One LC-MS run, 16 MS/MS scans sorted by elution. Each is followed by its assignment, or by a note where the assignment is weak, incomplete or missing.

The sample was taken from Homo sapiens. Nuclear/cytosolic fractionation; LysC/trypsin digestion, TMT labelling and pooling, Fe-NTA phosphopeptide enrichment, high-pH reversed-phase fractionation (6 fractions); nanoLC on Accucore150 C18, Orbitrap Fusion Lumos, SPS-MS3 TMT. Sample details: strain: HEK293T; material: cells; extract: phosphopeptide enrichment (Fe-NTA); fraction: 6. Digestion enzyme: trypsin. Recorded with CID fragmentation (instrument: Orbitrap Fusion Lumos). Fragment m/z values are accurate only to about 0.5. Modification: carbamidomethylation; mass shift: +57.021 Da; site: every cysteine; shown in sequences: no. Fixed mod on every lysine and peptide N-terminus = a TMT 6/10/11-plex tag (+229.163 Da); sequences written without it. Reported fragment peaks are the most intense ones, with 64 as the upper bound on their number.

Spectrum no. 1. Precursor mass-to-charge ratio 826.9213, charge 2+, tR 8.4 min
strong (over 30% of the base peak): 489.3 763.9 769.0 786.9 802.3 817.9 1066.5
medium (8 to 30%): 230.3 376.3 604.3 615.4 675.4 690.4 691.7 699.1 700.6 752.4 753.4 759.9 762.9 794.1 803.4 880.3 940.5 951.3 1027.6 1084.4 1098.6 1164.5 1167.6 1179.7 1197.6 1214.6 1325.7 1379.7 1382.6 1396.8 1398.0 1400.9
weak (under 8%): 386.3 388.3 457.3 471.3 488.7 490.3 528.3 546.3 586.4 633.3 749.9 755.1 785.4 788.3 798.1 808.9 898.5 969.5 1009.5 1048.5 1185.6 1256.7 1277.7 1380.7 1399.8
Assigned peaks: 376.3 [y1 +K], 489.3 [y2 +I], 604.3 [y3 +D], 675.4 [y4 +A], 940.5 [y6 +HQ], 1027.6 [y7 +S], 1098.6 [y8 +A], 633.3 [y9++ +S[Phospho]], 388.3 [b2 +SA], 1164.5 [b9], 1277.7 [b10 +I], 471.3 [y2-H2O], 586.4 [y3-H2O], 785.4 [y5-H2O], 1009.5 [y7-H2O], 1167.6 [y9-H3PO4], 457.3 [b3-H3PO4], 528.3 [b4-H3PO4], 615.4 [b5-H3PO4], 752.4 [b6-H3PO4], 880.3 [b7-H3PO4], 1066.5 [b9-H3PO4], 817.9 [prec-H2O++], 490.3 [y2 isotope]
Best match: SAS[Phospho]ASHQADIK
Assignment confidence: 45%
Next best: S[Phospho]ASASHQADIK (35%); SASAS[Phospho]HQADIK (15%)
Too few site-determining ions to place the modification firmly.
Observed mass: 1651.828 Da

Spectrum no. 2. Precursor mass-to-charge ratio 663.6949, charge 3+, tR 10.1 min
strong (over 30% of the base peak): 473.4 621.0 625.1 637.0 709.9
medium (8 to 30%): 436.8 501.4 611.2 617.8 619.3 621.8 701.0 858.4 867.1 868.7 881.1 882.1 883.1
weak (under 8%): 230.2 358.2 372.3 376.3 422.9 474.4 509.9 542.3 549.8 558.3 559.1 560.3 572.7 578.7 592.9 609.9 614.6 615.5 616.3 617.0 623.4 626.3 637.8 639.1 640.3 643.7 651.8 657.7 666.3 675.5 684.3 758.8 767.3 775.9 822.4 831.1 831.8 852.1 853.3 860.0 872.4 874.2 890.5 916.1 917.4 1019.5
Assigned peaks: 376.3 [y1 +K], 473.4 [y2 +P], 436.8 [b3++ +RKE], 501.4 [b4++ +E], 558.3 [b5++ +N], 675.5 [b7++ +FS], 542.3 [y3-H3PO4], 890.5 [y6-H3PO4], 1019.5 [y7-H3PO4], 709.9 [b8-H3PO4++], 474.4 [y2 isotope]
Best match: RKEENFSS[Phospho]PK
Assignment confidence: 90%
Next best: RKEENFS[Phospho]SPK (5%)
Too few site-determining ions to place the modification firmly.
Elemental formula: C76[13C]12H145N19[15N]3O27P
Share of listed intensity explained: 28%
Observed mass: 1988.063 Da

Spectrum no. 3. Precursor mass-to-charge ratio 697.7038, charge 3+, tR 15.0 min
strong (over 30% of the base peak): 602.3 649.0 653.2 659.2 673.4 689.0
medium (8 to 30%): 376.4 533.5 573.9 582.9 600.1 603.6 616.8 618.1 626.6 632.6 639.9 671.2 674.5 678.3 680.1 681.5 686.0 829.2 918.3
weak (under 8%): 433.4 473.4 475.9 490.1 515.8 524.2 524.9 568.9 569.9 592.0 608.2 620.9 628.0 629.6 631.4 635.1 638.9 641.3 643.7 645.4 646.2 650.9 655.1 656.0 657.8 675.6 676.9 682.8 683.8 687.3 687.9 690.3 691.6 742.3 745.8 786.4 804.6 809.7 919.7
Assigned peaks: 376.4 [y1 +K], 602.3 [y3 +PE], 533.5 [b8++], 582.9 [b9++ +V], 626.6 [b10++ +S], 742.3 [y5-H3PO4], 573.9 [b9-H2O++], 809.7 [b14-H3PO4++], 659.2 [y11-H3PO4++ or b4-H2O]
Best match: RPHGSTLSVSAS[Phospho]PEK
Assignment confidence: 90%
Next best: RPHGSTLSVS[Phospho]ASPEK (5%)
Too few site-determining ions to place the modification firmly.
Elemental formula: C81[13C]8H150N23[15N]2O30P
Share of listed intensity explained: 21%
Observed mass: 2090.090 Da

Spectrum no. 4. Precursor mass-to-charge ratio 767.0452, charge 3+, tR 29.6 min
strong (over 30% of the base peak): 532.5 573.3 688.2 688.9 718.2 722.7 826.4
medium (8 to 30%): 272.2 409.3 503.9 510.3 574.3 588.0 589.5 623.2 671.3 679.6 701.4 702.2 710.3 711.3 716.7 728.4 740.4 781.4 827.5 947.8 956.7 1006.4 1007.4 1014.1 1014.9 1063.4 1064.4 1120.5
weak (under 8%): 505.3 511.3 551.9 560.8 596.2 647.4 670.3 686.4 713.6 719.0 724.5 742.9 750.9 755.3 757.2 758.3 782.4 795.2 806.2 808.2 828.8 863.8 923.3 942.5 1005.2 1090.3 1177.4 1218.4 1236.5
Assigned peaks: 272.2 [y2 +PR], 409.3 [y3 +H], 510.3 [y4 +T], 623.2 [y5 +I], 710.3 [y6 +S], 781.4 [y7 +A], 1006.4 [y9 +PQ], 503.9 [y9++], 1063.4 [y10 +G], 532.5 [y10++], 596.2 [y11++ +Q], 688.2 [y13++ +PS], 863.8 [y16++ +PSS[Phospho]], 573.3 [b3 +ETL], 670.3 [b4 +P], 757.2 [b5 +S], 1236.5 [b9], 795.2 [b13++], 1014.9 [b17++], 722.7 [y14-H3PO4++], 826.4 [b6-H3PO4], 1090.3 [b8-H2O], 1218.4 [b9-H2O], 750.9 [b12-H2O++], 1014.1 [b18-H3PO4++], 511.3 [y4 isotope], 574.3 [b3 isotope], 711.3 [y6 isotope], 782.4 [y7 isotope], 827.5 [b6-H3PO4 isotope], 1007.4 [y9 isotope], 1064.4 [y10 isotope]
Best match: ETLPSS[Phospho]PSQGPQASITHPR
Assignment confidence: 75%
Next best: ETLPSSPS[Phospho]QGPQASITHPR (20%)
Too few site-determining ions to place the modification firmly.
Observed mass: 2298.114 Da

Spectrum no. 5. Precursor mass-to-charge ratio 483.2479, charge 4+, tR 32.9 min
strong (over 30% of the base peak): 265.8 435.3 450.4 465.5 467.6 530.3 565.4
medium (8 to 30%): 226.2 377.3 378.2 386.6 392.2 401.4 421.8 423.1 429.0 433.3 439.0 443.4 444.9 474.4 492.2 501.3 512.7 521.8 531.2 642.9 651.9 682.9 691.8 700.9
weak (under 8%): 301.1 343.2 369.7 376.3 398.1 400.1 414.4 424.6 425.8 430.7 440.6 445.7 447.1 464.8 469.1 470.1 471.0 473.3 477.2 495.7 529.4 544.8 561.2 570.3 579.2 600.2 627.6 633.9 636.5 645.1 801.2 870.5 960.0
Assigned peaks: 376.3 [y1 +K], 433.3 [y2 +G], 530.3 [y3 +P], 265.8 [y3++], 378.2 [y5++ +PQ], 421.8 [y6++ +S], 465.5 [y7++ +S], 521.8 [y8++ +I], 565.4 [y9++ +S], 301.1 [b1 +A], 801.2 [b5], 401.4 [b5++], 544.8 [b8++ +SIS], 492.2 [b7-H2O++], 651.9 [b11-H3PO4++], 691.8 [b11-H2O++], 501.3 [b3-H3PO4 or b7++], 531.2 [y3 isotope]
Best match: AMS[Phospho]TTSISSPQPGK
Assignment confidence: 65%
Next best: AMST[Phospho]TSISSPQPGK (25%); AMSTT[Phospho]SISSPQPGK (5%)
Too few site-determining ions to place the modification firmly.
Observed mass: 1928.962 Da

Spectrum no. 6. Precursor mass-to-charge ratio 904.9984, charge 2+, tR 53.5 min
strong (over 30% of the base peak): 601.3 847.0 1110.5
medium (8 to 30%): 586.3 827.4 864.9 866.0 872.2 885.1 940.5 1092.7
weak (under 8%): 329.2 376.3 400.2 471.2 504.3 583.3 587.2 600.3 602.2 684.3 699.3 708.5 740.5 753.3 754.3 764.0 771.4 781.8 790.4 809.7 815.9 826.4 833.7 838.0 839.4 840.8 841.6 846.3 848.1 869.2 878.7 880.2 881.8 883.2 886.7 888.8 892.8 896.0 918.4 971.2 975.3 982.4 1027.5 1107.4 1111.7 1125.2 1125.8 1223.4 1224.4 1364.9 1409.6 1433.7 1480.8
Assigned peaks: 376.3 [y1 +K], 504.3 [y2 +Q], 601.3 [y3 +P], 1110.5 [y7], 329.2 [b1 +V], 586.3 [b4 +AAD], 699.3 [b5 +L], 827.4 [b6 +Q], 940.5 [b7 +L], 1027.5 [b8 +S], 1433.7 [b11 +T[Phospho]PQ], 771.4 [y5-H3PO4], 896.0 [prec-H2O++], 587.2 [b4 isotope], 602.2 [y3 isotope], 1111.7 [y7 isotope]
Best match: VAADLQLST[Phospho]PQK
Assignment confidence: 85%
Next best: VAADLQLS[Phospho]TPQK (15%)
Too few site-determining ions to place the modification firmly.
Elemental formula: C71[13C]8H136N17[15N]2O26P
Share of listed intensity explained: 35%
Observed mass: 1807.982 Da

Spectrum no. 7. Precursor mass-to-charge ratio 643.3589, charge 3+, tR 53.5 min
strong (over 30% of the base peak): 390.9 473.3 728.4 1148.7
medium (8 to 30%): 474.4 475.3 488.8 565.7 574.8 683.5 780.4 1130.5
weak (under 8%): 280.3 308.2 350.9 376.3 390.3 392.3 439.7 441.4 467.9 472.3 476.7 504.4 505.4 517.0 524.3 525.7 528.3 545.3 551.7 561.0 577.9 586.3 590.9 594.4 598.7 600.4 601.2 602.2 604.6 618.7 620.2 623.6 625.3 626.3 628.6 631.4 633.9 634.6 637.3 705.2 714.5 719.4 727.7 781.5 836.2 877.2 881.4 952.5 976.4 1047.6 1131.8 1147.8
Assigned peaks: 376.3 [y1 +K], 473.3 [y2 +P], 683.5 [y4 +PI], 780.4 [y5 +P], 390.9 [y5++], 441.4 [y6++ +T], 626.3 [b3 +SQT[Phospho]], 976.4 [b7], 488.8 [b7++], 1047.6 [b8 +A], 524.3 [b8++], 1148.7 [b9 +T], 728.4 [b12++ +PPI], 528.3 [b3-H3PO4], 625.3 [b4-H3PO4], 475.3 [b8-H3PO4++], 1130.5 [b9-H2O], 565.7 [b9-H2O++], 1147.8 [b10-H3PO4], 719.4 [b12-H2O++], 574.8 [b9++ or b10-H3PO4++], 474.4 [y2 isotope], 781.5 [y5 isotope]
Best match: SQT[Phospho]PPGVATPPIPK
Assignment confidence: 85%
Next best: S[Phospho]QTPPGVATPPIPK (10%)
Too few site-determining ions to place the modification firmly.
Elemental formula: C79[13C]8H145N18[15N]2O26P
Share of listed intensity explained: 79%
Observed mass: 1927.055 Da

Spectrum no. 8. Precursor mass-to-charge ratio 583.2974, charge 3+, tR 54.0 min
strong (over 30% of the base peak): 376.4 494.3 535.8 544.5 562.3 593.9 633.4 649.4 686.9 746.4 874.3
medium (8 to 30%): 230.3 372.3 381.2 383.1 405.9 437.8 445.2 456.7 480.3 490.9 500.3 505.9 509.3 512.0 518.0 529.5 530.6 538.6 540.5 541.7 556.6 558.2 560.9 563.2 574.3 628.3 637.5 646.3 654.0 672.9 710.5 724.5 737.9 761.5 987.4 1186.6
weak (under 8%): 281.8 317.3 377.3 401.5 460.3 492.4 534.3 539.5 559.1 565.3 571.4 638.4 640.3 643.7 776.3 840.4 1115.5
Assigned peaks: 376.4 [y1 +K], 562.3 [y2 +W], 281.8 [y2++], 633.4 [y3 +A], 317.3 [y3++], 761.5 [y4 +Q], 381.2 [y4++], 724.5 [y9++], 874.3 [b5], 987.4 [b6 +I], 494.3 [b6++], 1115.5 [b7 +Q], 558.2 [b7++], 1186.6 [b8 +A], 593.9 [b8++], 686.9 [b9++ +W], 776.3 [b5-H3PO4], 445.2 [b6-H3PO4++], 509.3 [b7-H3PO4++], 437.8 [b5++ or y5++], 377.3 [y1 isotope], 563.2 [y2 isotope]
Best match: AQS[Phospho]YDIQAWK
Assignment confidence: 90%
Next best: AQSY[Phospho]DIQAWK (5%)
Too few site-determining ions to place the modification firmly.
Elemental formula: C71[13C]8H121N16[15N]2O24P
Share of listed intensity explained: 43%
Observed mass: 1746.870 Da

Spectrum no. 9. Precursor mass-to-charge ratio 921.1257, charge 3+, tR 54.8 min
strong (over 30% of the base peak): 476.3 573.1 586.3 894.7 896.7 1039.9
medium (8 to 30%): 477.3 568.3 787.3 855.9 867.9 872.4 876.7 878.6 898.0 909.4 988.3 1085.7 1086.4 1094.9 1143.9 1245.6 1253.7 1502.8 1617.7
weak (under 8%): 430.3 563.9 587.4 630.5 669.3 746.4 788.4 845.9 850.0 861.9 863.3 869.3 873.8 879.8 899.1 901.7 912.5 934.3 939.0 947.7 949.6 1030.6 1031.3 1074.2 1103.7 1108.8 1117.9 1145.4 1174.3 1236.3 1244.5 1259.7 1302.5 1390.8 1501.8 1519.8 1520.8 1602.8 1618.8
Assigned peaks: 476.3 [y4], 787.3 [y7 +PVD], 573.1 [y8++ +K], 1259.7 [y9 +D], 630.5 [y9++], 1390.8 [y10 +M], 746.4 [y11++ +T], 898.0 [y14++ +SSE], 947.7 [y15++ +V], 1039.9 [y17++ +PS], 430.3 [b2 +SI], 1502.8 [b12], 1617.7 [b13 +D], 988.3 [b14++ +K], 1086.4 [b16++ +PV], 1143.9 [b17++ +D], 1602.8 [y12-H2O], 1030.6 [y17-H2O++], 1074.2 [y18-H3PO4++], 1117.9 [y19-H3PO4++], 1174.3 [y20-H3PO4++], 586.3 [b4-H3PO4], 949.6 [b7-H2O], 1519.8 [b13-H3PO4], 1094.9 [b17-H3PO4++], 1245.6 [b20-H3PO4++], 477.3 [y4 isotope], 587.4 [b4-H3PO4 isotope], 788.4 [y7 isotope], 1520.8 [b13-H3PO4 isotope], 1618.8 [b13 isotope]
Best match: SISS[Phospho]PSVSSETMDKPVDLSTR
Assignment confidence: 90%
Next best: SIS[Phospho]SPSVSSETMDKPVDLSTR (5%)
Too few site-determining ions to place the modification firmly.
Elemental formula: C107[13C]8H196N27[15N]2O44PS
Share of listed intensity explained: 59%
Observed mass: 2760.355 Da

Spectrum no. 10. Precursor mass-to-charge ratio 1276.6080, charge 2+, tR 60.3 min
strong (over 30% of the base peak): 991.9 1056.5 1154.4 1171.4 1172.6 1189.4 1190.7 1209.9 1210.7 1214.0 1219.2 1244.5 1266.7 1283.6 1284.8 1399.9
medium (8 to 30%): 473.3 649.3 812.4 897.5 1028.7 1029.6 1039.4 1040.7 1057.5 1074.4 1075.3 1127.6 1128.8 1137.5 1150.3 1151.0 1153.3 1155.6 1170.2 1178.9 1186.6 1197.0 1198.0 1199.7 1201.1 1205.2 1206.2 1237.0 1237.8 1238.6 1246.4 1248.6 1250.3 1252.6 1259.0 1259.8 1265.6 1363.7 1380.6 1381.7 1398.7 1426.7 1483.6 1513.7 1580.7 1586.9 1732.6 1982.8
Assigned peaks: 649.3 [y4], 897.5 [y6 +TF], 1028.7 [y7 +M], 1127.6 [y8 +V], 1283.6 [y10 +GV], 1398.7 [y11 +D], 1513.7 [y12 +D], 1040.7 [y16++], 473.3 [b3 +AGD], 1039.4 [b7], 1154.4 [b8 +D], 1265.6 [y10-H2O], 1380.6 [y11-H2O], 1381.7 [y11-NH3], 991.9 [y16-H3PO4++], 812.4 [b6-H3PO4], 1056.5 [b8-H3PO4], 1137.5 [b8-NH3], 1171.4 [b9-H3PO4], 1426.7 [b12-H3PO4], 1029.6 [y7 isotope], 1057.5 [b8-H3PO4 isotope], 1155.6 [b8 isotope]
Best match: AGDRNS[Phospho]EDDGVVMTFSSVK
Assignment confidence: 99%
Elemental formula: C98[13C]8H173N26[15N]2O40PS
Share of listed intensity explained: 34%
Observed mass: 2551.201 Da

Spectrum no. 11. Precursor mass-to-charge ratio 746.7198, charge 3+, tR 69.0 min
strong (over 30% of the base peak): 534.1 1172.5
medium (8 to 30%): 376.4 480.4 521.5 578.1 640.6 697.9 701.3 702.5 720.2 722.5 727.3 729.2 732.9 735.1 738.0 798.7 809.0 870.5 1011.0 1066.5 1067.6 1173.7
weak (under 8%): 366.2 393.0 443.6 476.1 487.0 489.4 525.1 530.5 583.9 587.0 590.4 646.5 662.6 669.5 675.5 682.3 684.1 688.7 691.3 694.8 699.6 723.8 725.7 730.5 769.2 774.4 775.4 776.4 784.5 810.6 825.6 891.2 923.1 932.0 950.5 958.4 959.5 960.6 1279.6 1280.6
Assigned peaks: 376.4 [y1 +K], 489.4 [y2 +I], 701.3 [y4 +PD], 1066.5 [y7 +PST[Phospho]], 534.1 [y7++], 590.4 [y8++ +L], 825.6 [b7], 1172.5 [b10 +M[Oxidation]SL], 587.0 [b10++], 932.0 [b16++], 784.5 [y5-H3PO4], 521.5 [b9-H2O++], 720.2 [b13-H3PO4++], 809.0 [b14-H2O++], 702.5 [y4 isotope], 1067.6 [y7 isotope], 1173.7 [b10 isotope]
Best match: AAAGPLDM[Oxidation]SLPST[Phospho]PDIK
Assignment confidence: 80%
Next best: AAAGPLDM[Oxidation]SLPS[Phospho]TPDIK (20%)
Too few site-determining ions to place the modification firmly.
Observed mass: 2237.138 Da

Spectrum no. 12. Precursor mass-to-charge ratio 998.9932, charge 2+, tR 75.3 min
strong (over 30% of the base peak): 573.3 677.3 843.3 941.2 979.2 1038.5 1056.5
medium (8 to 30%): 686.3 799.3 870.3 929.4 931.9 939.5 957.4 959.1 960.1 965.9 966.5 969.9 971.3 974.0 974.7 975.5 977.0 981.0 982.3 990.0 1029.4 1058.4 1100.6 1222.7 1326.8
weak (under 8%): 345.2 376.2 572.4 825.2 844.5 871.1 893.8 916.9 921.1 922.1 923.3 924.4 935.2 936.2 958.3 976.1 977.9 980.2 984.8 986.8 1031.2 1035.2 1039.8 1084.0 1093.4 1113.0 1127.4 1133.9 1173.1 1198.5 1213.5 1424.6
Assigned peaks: 677.3 [y7], 941.2 [y9 +PS[Phospho]], 1127.4 [y11 +SV], 1198.5 [y12 +A], 1424.6 [y14 +LL], 345.2 [b1 +D], 573.3 [b3 +LD], 686.3 [b4 +L], 799.3 [b5 +L], 870.3 [b6 +A], 957.4 [b7 +S], 1056.5 [b8 +V], 843.3 [y9-H3PO4], 923.3 [y9-H2O], 1029.4 [y11-H3PO4], 1100.6 [y12-H3PO4], 1213.5 [y13-H3PO4], 939.5 [b7-H2O], 1038.5 [b8-H2O], 1222.7 [b10-H3PO4], 929.4 [a7], 990.0 [prec-H2O++], 871.1 [b6 isotope], 958.3 [b7 isotope]
Best match: DLDLLASVPS[Phospho]PSSSGSR
Assignment confidence: 98%
Elemental formula: C78[13C]4H139N21[15N]O33P
Share of listed intensity explained: 61%
Observed mass: 1995.972 Da

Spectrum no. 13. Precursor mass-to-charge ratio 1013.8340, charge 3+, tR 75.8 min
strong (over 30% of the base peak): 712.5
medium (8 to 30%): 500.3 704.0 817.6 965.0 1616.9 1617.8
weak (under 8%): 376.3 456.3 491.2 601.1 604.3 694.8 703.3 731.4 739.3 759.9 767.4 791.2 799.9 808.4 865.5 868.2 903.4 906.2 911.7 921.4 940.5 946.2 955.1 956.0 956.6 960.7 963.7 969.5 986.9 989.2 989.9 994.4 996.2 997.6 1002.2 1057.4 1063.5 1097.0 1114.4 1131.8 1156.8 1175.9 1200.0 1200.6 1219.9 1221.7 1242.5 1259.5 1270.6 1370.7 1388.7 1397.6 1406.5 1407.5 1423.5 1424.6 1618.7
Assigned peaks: 500.3 [y4], 956.6 [y9], 712.5 [y14++], 817.6 [y16++ +PL], 868.2 [y17++ +T], 911.7 [y18++ +S], 456.3 [b2 +LI], 1131.8 [b9], 1616.9 [b14], 906.2 [b16++ +PP], 865.5 [b7-H3PO4], 1388.7 [b12-H2O], 1221.7 [b24-H3PO4++], 1617.8 [b14 isotope]
Best match: LIPSVGS[Phospho]PASSTPLPPDGTGPNSTPNNR
Assignment confidence: 80%
Next best: LIPS[Phospho]VGSPASSTPLPPDGTGPNSTPNNR (10%); LIPSVGSPAS[Phospho]STPLPPDGTGPNSTPNNR (5%)
Too few site-determining ions to place the modification firmly.
Observed mass: 3038.480 Da

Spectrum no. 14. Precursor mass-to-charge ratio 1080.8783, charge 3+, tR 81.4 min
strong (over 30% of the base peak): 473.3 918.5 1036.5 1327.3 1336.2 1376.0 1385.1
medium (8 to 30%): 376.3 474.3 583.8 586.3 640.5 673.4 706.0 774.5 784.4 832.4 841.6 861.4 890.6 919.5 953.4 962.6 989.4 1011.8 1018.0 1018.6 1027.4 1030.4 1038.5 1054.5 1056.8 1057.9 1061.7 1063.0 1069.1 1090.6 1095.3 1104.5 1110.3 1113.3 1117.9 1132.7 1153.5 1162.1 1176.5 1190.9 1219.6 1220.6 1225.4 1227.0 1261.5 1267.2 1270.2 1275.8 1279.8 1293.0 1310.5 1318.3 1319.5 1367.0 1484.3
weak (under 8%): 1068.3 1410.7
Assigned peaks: 376.3 [y1 +K], 473.3 [y2 +P], 586.3 [y3 +I], 673.4 [y4 +S], 774.5 [y5 +T], 861.4 [y6 +S], 918.5 [y7 +G], 989.4 [y8 +A], 1090.6 [y9 +T], 1219.6 [y10 +E], 583.8 [b6++], 1279.8 [b7 +L], 640.5 [b7++], 1410.7 [b8 +M], 706.0 [b8++], 1011.8 [b13++], 1162.1 [b16++ +ETA], 1190.9 [b17++ +G], 1385.1 [b21++], 841.6 [b11-H3PO4++], 962.6 [b13-H3PO4++], 1113.3 [b16-H3PO4++], 890.6 [b11++ or b4-H2O], 1376.0 [b21-H2O++ or b21-NH3++], 474.3 [y2 isotope], 919.5 [y7 isotope]
Best match: SFSKEELMSS[Phospho]DLEETAGSTSIPK
Assignment confidence: 55%
Next best: SFSKEELMS[Phospho]SDLEETAGSTSIPK (40%)
Too few site-determining ions to place the modification firmly.
Observed mass: 3239.613 Da

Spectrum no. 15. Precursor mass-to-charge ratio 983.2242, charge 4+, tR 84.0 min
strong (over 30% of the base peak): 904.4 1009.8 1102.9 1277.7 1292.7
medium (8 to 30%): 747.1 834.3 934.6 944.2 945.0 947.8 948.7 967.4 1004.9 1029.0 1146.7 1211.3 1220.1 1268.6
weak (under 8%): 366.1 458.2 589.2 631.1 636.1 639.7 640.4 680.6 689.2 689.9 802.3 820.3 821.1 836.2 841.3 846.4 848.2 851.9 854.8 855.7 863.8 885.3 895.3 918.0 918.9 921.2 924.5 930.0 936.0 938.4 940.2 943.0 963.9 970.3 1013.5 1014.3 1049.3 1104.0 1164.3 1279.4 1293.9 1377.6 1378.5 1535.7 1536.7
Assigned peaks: 1009.8 [y15++], 1102.9 [y16++ +W], 1220.1 [y18++ +M[Oxidation]S], 458.2 [b2 +VE], 589.2 [b3 +M], 747.1 [b5 +GT], 834.3 [b6 +S], 921.2 [b7 +S], 1049.3 [b8 +Q], 1377.6 [b11 +NDV], 1013.5 [b16++], 1211.3 [y18-NH3++], 947.8 [b15-H2O++], 904.4 [y13++ or y14-H3PO4++], 1004.9 [b16-H2O++ or b16-NH3++], 1268.6 [y19-NH3++ or y19-H2O++], 1378.5 [b11 isotope]
Best match: VEMGTSSQNDVDM[Oxidation]SWIPQETLNQINKAS[Phospho]PR
Assignment confidence: 80%
Next best: VEMGTSSQNDVDM[Oxidation]SWIPQET[Phospho]LNQINKASPR (10%)
Too few site-determining ions to place the modification firmly.
Observed mass: 3928.868 Da

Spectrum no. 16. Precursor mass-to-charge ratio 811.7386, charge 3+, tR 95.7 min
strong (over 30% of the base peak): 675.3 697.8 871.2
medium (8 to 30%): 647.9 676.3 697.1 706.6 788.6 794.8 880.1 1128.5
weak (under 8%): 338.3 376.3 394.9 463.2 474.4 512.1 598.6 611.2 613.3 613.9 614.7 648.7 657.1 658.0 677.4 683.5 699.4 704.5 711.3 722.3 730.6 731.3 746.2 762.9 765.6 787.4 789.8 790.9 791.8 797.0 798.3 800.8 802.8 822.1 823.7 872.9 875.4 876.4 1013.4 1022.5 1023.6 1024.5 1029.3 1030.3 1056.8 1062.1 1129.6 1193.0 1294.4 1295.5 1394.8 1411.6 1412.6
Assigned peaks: 376.3 [y1 +K], 463.2 [y2 +S], 675.3 [y4 +PD], 788.6 [y5 +L], 875.4 [y6 +S], 1022.5 [y7 +F], 474.4 [b2 +IM], 1013.4 [b7], 1128.5 [b8 +D], 1411.6 [b11 +PSV], 706.6 [b11++], 880.1 [b14++ +FSL], 699.4 [b5-H3PO4], 647.9 [b10-H2O++], 697.8 [b11-H2O++], 871.2 [b14-H2O++], 676.3 [y4 isotope], 876.4 [y6 isotope], 1023.6 [y7 isotope], 1129.6 [b8 isotope], 1412.6 [b11 isotope]
Best match: IMVGS[Phospho]TDDPSVFSLPDSK
Assignment confidence: 75%
Next best: IMVGST[Phospho]DDPSVFSLPDSK (20%)
Too few site-determining ions to place the modification firmly.
Observed mass: 2432.194 Da